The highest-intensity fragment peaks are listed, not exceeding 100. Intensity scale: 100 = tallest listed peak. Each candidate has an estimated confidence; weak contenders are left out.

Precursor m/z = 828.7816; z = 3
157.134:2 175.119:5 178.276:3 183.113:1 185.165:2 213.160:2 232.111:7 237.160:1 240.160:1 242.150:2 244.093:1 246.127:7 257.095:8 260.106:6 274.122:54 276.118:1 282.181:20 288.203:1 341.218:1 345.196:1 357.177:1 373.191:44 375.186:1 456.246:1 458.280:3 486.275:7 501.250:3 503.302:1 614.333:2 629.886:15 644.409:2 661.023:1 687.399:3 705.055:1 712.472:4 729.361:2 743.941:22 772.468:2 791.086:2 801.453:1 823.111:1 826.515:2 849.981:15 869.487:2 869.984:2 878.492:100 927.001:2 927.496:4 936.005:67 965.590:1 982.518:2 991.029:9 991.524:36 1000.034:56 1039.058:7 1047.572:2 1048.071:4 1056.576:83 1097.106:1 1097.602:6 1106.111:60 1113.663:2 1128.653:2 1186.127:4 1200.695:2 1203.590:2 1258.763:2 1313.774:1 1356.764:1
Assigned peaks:
- y15(2+), 878.492
- y18(2+), 1056.576
- y16(2+), 936.005
- y19(2+), 1106.111
- y17(2+), 1000.034
- b2, 274.122
- b3, 373.191
- y17-17(2+), 991.524
- y12(2+), 743.941
- y14(2+), 849.981
- y10(2+), 629.886
- y17-18(2+), 991.029
- a2, 246.127
- b4, 486.275
- internal C[Carbamidomethyl]V-28, 232.111
- internal C[Carbamidomethyl]V, 260.106
- y19-17(2+), 1097.602
- y1, 175.119
- y20(2+), 1186.127
- y18-17(2+), 1048.071
- y16-17(2+), 927.496
- y6, 712.472
- y11(2+), 687.399
- a4, 458.280
- internal C[Carbamidomethyl]VLQ, 501.250
- y20(3+), 791.086
- y18-18(2+), 1047.572
- internal VL-28, 185.165
- y15-17(2+), 869.984
- y7, 826.515
- y10, 1258.763
- b5, 614.333
- internal LQ, 242.150
- y15-18(2+), 869.487
- b6, 729.361
- y16-18(2+), 927.001
- y9-17, 1128.653
- internal VL, 213.160
- y11-17, 1356.764
- a3, 345.196
- y19-18(2+), 1097.106
- parent-17(3+), 823.111
- internal VLQ, 341.218
- y13(2+), 801.453
- y2, 288.203
- y8-17, 965.590
- internal LQD, 357.177
- internal VLQD, 456.246
- internal QD, 244.093
Ranked matches: {"LC[Carbamidomethyl]VLQDGPDLDLYRNPLTLLR": "confident"}
PTMs: carbamidomethylation on C2 | Molecular formula: C110H182N30O33S | Precursor error: +0.9 ppm | Explained intensity: 91% | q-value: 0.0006 | Organism: Saccharomyces cerevisiae

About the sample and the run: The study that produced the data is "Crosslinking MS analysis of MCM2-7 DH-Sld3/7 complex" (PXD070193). The sample comes from Saccharomyces cerevisiae. Crosslinking mass spectrometry was used to check the 3D organisation of the phosphorylated MCM2-7 double hexamer bound to Sld3-Sld7, especially the flexible Sld3/7 regions, in support of cryo-EM models. A single BS3-crosslinked preparation was digested and fractionated by size exclusion chromatography, and each fraction was analysed by LC-MS/MS, with some fractions injected twice. The sample was digested using trypsin. Acquisition instrument: Orbitrap Fusion Lumos.